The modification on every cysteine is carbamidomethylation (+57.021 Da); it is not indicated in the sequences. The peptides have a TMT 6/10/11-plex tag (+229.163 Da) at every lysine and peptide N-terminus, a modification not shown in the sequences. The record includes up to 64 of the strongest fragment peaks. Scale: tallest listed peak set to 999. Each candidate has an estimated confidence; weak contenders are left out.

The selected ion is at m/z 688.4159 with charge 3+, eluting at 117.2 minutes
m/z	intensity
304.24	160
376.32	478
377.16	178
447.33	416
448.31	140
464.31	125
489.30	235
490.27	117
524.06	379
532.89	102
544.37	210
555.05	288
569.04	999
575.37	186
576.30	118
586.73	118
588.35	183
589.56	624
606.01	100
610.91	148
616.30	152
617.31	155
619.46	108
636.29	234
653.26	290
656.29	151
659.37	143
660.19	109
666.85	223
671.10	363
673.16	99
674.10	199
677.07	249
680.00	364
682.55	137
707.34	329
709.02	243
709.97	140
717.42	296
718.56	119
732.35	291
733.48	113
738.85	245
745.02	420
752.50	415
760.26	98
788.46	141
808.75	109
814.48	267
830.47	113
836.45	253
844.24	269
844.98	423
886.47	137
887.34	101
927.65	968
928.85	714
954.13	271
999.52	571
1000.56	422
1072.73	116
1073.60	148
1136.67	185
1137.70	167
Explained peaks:
y1 +K 376.32
y2 +I 489.30
y3 +V 588.35
y4 +E 717.42
y5 +I 830.47
y6 +P 927.65
y6++ 464.31
y7++ +H 532.89
y8++ +L 589.56
y10++ +PG 666.85
b4 732.35
b6 +PG 886.47
b7 +L 999.52
b8 +H 1136.67
b9++ +P 617.31
b10++ +I 674.10
b13++ +EVI 844.98
b8++ or y13+++ 569.04
b11++ or y11-H2O++ 738.85
prec-H2O+++ 682.55
y4 iso1 718.56
b4 iso1 733.48
b7 iso1 1000.56
b8 iso1 1137.70
Sequence: ELPYPGLHPIEVIK
Est. probability: 99%
Also possible: none
PTMs: only the fixed ones; Theoretical neutral mass: 2062.2232 Da; Matched intensity: 46%; Bonds covered: 9 of 13; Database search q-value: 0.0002; Order taken from the database: E1-Y4, P5-G6

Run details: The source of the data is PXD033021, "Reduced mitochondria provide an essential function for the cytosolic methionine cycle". The material is from Paratrimastix pyriformis. The sample: material: cells; tmt channels: differential centrifugation subcellular fractions (LOPIT). The protein sample was treated with trypsin for digestion. These are CID spectra acquired on Orbitrap Fusion. Fragment masses are of low resolution, good to about 0.5 m/z.